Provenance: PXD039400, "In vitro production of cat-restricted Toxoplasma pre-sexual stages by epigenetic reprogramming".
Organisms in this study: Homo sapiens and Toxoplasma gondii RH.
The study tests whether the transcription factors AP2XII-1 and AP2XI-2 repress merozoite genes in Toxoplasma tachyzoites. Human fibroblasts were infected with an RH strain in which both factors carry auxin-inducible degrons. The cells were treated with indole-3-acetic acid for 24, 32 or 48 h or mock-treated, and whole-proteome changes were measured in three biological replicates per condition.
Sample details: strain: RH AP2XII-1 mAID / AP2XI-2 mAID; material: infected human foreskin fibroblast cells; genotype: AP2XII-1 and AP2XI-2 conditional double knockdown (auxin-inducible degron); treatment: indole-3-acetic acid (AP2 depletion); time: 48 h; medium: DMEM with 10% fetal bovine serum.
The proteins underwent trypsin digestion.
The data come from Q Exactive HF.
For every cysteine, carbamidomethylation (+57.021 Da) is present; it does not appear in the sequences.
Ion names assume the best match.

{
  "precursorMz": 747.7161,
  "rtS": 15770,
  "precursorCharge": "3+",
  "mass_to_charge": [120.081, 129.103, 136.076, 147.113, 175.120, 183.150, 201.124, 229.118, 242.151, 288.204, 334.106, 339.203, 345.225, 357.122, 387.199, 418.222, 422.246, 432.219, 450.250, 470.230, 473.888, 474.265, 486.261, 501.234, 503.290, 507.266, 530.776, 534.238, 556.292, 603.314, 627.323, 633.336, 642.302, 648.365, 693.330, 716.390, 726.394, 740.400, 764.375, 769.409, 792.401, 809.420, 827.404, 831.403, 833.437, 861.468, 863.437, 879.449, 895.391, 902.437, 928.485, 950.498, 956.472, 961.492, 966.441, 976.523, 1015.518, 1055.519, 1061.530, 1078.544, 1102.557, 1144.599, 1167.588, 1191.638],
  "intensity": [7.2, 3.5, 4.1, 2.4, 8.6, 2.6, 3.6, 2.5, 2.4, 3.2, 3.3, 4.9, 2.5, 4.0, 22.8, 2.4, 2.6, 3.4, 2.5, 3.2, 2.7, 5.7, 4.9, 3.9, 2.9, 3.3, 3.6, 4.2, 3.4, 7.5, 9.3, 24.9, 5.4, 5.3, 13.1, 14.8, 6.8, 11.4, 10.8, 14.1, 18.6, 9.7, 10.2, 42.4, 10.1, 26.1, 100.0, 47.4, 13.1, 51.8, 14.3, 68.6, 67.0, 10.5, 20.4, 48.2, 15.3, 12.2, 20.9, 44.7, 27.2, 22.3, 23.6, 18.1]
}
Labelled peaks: 120.08 imm F, 175.12 y1, 334.11 internal-AM(ox)D, 387.20 y3, 432.22 b9^2, 450.25 b4, 486.26 y4, 507.27 b5, 633.34 y5, 693.33 b7, 792.40 b8, 831.40 y7-CH4SO, 863.44 b9, 895.39 y7, 902.44 y8-CH4SO, 956.47 y18-NH3^2, 966.44 y8, 976.52 b10, 1015.52 y9-CH4SO, 1102.56 y10-CH4SO, 1144.60 b12-H2O
Assignment: VNVHGEGVALVSIAM(ox)DFVPDR
Probability correct: 0.99
Formula: C98H157N27O31S
Matched intensity: 52%
Protein: Bacterial alpha-2-macroglobulin MG10 domain-containing protein (BN1205_038390, B9QNR2)
Residues: 2765-2785
Neutral mass: 2240.126 Da